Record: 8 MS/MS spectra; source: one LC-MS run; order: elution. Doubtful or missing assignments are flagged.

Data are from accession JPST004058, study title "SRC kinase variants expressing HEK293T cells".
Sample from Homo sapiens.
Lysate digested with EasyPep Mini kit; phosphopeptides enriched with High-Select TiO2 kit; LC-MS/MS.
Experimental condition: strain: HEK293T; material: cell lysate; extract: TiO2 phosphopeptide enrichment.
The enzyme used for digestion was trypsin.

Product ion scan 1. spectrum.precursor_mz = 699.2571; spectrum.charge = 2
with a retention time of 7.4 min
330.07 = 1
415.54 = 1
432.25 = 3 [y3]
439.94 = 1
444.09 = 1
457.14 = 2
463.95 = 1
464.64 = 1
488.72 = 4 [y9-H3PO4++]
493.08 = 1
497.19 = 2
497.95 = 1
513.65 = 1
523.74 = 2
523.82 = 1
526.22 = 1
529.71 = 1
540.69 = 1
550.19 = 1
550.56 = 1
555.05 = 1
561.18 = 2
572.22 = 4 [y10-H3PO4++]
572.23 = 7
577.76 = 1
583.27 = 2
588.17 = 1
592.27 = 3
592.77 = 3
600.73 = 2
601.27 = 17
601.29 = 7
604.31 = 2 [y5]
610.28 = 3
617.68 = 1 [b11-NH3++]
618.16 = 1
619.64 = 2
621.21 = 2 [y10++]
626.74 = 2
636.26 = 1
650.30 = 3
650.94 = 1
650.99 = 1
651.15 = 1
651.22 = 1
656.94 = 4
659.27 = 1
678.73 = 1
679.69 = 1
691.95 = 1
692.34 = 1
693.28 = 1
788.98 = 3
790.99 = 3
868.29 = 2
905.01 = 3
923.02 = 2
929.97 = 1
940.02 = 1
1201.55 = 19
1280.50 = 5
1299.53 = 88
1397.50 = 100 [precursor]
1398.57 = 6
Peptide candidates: {"GVS(ph)SESS(ph)GDREK": "45%", "GVS(ph)S(ph)ESSGDREK": "20%", "GVS(ph)SES(ph)SGDREK": "20%"}
Positional isomers that this scan does not fully resolve.
Species: Homo sapiens

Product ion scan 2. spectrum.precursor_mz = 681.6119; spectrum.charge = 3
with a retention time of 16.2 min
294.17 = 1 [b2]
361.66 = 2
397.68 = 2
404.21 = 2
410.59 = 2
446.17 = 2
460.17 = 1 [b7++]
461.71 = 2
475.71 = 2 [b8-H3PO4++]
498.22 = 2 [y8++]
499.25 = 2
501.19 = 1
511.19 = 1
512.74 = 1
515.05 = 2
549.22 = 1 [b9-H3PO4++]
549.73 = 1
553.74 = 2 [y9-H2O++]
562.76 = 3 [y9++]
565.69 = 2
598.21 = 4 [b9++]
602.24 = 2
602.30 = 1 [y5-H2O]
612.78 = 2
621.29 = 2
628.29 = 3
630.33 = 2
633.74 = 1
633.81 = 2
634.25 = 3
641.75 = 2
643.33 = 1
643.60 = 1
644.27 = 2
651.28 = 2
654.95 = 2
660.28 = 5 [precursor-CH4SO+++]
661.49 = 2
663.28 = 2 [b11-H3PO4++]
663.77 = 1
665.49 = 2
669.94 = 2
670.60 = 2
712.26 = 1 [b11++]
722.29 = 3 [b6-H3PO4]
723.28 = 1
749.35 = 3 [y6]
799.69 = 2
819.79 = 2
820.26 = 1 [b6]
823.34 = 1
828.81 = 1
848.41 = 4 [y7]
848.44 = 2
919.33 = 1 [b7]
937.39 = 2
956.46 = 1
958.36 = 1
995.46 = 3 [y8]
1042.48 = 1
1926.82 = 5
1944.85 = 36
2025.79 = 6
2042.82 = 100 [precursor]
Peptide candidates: {"HREDS(ph)DVEM(ox)VEDDSRK": "90%"}
Mods: phosphorylation on S5 and oxidation on M9; Precursor error: +4.4 ppm; Intensity explained: 54%; Species: Homo sapiens

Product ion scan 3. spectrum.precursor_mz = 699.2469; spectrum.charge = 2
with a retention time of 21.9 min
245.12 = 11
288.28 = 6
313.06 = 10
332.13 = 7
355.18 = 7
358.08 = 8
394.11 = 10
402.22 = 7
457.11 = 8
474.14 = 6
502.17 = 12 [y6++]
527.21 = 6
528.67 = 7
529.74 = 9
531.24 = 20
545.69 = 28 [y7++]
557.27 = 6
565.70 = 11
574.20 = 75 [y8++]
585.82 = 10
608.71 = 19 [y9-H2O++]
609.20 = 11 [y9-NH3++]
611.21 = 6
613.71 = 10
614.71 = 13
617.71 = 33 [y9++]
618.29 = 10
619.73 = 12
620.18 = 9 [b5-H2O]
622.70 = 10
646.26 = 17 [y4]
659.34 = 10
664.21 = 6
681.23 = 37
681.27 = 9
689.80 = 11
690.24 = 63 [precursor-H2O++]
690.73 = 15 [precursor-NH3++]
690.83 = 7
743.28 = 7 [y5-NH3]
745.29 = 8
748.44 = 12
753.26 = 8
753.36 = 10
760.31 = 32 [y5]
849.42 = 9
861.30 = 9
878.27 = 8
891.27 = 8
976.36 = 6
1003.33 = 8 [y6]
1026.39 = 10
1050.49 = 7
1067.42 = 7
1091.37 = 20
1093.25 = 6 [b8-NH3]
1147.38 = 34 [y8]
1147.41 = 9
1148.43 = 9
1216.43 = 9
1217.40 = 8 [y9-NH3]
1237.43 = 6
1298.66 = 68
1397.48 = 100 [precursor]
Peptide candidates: {"YSGSY(ph)NDY(ph)LR": "99%"}
Mods: phosphorylation on Y5 and phosphorylation on Y8; Precursor error: +3.9 ppm; Intensity explained: 48%; Species: Homo sapiens

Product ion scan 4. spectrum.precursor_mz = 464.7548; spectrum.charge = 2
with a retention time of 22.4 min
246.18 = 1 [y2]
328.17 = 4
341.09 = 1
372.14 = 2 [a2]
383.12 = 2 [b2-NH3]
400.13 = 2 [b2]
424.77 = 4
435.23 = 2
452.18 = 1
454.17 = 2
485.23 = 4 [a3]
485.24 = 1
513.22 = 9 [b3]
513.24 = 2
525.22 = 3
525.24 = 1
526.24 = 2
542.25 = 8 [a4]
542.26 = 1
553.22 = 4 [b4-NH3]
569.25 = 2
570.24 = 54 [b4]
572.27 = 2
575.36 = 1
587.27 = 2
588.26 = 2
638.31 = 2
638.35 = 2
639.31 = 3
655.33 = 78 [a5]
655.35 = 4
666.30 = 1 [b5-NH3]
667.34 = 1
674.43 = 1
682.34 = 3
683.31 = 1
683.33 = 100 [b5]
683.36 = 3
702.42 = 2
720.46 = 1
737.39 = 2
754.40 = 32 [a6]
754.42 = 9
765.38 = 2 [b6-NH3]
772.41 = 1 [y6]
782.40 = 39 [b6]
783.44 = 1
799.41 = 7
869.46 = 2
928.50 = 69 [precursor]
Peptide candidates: {"RY(ph)IGIVK": "99%"}
Mods: phosphorylation on Y2; Precursor error: +0.8 ppm; Intensity explained: 84%; Species: Homo sapiens

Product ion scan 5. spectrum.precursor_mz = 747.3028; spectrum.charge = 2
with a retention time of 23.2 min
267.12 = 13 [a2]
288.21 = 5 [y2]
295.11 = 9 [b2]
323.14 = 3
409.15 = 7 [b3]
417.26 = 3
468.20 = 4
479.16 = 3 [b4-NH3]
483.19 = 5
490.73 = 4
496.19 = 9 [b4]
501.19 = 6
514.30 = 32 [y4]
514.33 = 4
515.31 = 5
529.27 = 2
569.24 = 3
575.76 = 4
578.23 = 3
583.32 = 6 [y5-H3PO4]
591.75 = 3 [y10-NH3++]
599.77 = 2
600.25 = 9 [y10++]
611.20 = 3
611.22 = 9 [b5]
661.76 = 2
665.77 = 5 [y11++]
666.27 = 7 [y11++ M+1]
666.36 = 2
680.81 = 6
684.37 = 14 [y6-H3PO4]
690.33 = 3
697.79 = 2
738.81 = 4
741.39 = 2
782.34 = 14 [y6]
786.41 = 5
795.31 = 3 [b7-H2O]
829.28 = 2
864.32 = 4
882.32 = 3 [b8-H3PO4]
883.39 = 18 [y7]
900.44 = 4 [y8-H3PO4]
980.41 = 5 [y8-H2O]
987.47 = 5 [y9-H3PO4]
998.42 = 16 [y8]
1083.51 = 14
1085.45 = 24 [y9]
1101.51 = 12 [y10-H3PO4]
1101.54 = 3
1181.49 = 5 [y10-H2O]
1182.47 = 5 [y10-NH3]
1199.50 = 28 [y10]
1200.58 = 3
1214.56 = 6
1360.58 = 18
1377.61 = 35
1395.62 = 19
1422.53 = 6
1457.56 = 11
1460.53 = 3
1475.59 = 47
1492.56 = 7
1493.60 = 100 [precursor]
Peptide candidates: {"YMNSDTTS(ph)PELR": "98%"}
Mods: phosphorylation on S8; Precursor error: +0.3 ppm; Intensity explained: 59%; Species: Homo sapiens

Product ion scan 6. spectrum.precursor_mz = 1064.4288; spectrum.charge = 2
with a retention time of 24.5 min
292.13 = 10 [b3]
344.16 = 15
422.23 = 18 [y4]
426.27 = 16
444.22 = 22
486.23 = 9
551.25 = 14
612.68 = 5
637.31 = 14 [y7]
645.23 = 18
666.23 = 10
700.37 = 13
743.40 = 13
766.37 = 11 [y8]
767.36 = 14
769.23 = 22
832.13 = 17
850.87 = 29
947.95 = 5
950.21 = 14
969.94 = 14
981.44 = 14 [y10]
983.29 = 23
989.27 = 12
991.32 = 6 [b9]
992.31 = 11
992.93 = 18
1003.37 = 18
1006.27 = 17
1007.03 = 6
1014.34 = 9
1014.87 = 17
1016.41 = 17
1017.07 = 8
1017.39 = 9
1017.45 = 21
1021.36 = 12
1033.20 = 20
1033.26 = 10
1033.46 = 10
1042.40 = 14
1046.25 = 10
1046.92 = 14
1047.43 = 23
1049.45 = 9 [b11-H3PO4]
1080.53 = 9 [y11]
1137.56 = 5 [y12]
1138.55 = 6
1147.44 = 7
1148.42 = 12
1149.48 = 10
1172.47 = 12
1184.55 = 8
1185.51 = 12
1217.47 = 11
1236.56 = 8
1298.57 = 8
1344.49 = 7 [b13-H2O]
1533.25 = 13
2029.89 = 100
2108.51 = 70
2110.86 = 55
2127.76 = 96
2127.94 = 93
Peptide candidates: {"FSGISGC(cam)S(ph)DGVSQEGSASSTK": "50%", "FSGIS(ph)GC(cam)SDGVSQEGSASSTK": "40%"}
Positional isomers that this scan does not fully resolve.
Species: Homo sapiens

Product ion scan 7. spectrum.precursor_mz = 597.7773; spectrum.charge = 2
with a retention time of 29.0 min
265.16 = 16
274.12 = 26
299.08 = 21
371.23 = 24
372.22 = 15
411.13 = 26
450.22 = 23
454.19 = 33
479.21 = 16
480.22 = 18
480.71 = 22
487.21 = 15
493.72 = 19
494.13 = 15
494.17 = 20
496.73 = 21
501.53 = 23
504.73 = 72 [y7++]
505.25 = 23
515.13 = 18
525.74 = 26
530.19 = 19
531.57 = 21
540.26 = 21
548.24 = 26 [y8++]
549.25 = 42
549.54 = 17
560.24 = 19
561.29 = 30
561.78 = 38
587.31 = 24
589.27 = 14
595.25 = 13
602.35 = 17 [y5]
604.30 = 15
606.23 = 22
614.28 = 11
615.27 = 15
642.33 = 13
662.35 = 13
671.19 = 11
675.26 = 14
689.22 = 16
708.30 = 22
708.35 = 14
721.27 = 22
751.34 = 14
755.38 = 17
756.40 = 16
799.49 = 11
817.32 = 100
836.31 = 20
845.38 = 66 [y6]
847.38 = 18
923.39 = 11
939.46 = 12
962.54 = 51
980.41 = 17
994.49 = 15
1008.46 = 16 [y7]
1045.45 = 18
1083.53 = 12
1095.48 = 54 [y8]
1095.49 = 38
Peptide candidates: {"VSYY(ph)ENVIK": "95%"}
Mods: phosphorylation on Y4; Precursor error: +2.6 ppm; Intensity explained: 17%; Species: Homo sapiens

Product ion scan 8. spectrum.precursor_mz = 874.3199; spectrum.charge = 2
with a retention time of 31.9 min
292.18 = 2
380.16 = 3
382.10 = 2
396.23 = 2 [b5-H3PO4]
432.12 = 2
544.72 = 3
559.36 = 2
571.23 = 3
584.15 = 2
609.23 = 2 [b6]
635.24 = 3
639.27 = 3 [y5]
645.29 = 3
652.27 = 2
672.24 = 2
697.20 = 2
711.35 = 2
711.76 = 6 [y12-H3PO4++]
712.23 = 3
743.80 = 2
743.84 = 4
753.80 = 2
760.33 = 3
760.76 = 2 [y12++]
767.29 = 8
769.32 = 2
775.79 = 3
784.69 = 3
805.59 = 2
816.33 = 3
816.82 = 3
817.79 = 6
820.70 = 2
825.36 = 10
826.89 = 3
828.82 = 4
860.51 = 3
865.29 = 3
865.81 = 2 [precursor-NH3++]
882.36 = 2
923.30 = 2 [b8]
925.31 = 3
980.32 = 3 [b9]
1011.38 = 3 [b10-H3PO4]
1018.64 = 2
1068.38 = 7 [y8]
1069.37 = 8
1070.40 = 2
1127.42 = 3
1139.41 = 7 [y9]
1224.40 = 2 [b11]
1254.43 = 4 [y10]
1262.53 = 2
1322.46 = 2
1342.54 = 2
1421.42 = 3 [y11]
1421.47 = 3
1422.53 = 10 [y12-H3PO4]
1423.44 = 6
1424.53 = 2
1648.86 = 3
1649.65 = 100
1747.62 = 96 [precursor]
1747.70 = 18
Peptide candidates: {"GGLVS(ph)DAY(ph)GEDDFSR": "90%"}
Mods: phosphorylation on S5 and phosphorylation on Y8; Precursor error: +4.4 ppm; Intensity explained: 37%; Species: Homo sapiens